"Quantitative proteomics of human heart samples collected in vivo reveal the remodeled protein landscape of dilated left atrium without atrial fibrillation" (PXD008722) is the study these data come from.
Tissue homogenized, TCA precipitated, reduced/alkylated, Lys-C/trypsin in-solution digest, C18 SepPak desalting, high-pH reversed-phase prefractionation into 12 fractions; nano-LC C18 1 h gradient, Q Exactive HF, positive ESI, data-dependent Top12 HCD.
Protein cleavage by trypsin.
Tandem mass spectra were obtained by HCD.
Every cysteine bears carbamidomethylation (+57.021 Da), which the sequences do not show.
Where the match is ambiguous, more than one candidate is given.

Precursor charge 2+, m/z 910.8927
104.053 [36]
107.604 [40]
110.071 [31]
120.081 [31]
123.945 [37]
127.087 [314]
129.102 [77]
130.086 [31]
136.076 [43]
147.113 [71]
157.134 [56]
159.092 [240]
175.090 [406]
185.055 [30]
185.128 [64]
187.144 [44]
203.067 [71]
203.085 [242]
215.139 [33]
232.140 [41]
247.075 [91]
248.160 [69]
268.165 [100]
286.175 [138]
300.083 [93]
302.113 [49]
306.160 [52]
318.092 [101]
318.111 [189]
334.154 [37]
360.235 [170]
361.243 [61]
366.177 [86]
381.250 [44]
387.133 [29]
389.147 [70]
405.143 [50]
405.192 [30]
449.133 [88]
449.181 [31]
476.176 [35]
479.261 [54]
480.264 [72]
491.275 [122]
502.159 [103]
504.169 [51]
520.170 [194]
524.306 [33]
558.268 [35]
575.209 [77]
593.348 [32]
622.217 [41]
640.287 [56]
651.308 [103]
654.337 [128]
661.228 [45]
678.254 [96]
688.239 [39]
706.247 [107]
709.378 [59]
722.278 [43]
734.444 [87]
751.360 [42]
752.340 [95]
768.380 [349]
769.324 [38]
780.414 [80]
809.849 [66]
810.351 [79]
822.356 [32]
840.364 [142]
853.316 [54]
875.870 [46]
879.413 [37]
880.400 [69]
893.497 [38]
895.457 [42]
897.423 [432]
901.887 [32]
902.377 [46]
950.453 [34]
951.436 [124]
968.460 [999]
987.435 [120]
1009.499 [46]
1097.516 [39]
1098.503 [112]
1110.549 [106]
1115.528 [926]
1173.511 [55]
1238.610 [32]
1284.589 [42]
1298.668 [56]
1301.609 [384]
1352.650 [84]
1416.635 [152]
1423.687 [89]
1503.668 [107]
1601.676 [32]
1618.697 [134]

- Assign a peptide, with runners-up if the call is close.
  1) AMDSDWFAENYMGRK (confident, 99%)

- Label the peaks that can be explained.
  104.053 → M immonium
120.081 → F immonium
129.102 → y1-H2O
130.086 → y1-NH3
136.076 → Y immonium
147.113 → y1
159.092 → W immonium
175.090 → a2
185.055 → internal-DS-H2O
203.067 → internal-DS
203.085 → b2
247.075 → internal-MD
300.083 → internal-DSD-H2O
302.113 → internal-DW
306.160 → internal-WF-CO
318.092 → internal-DSD
318.111 → b3
334.154 → internal-WF
360.235 → y3
387.133 → b4-H2O
389.147 → internal-SDW
405.143 → b4
405.192 → internal-WFA
449.133 → internal-MDSD
449.181 → internal-DWF
491.275 → y4
502.159 → b5-H2O
504.169 → internal-DSDW
520.170 → b5
558.268 → y9^2
651.308 → y10^2
654.337 → y5
678.254 → a6
688.239 → b6-H2O
706.247 → b6
751.360 → y6-NH3
752.340 → y12^2
768.380 → y6
809.849 → y13^2
810.351 → y13^2 13C
853.316 → b7
879.413 → y7-H2O
880.400 → y7-NH3
897.423 → y7
901.887 → p-H2O^2
902.377 → p-NH3^2
950.453 → y8-H2O
951.436 → y8-NH3
968.460 → y8
1097.516 → y9-H2O
1098.503 → y9-NH3
1115.528 → y9
1284.589 → y10-NH3
1301.609 → y10
1416.635 → y11
1503.668 → y12
1601.676 → y13-NH3
1618.697 → y13

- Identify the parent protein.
  Trifunctional enzyme subunit beta, mitochondrial (HADHB, P55084), residues 392 to 406.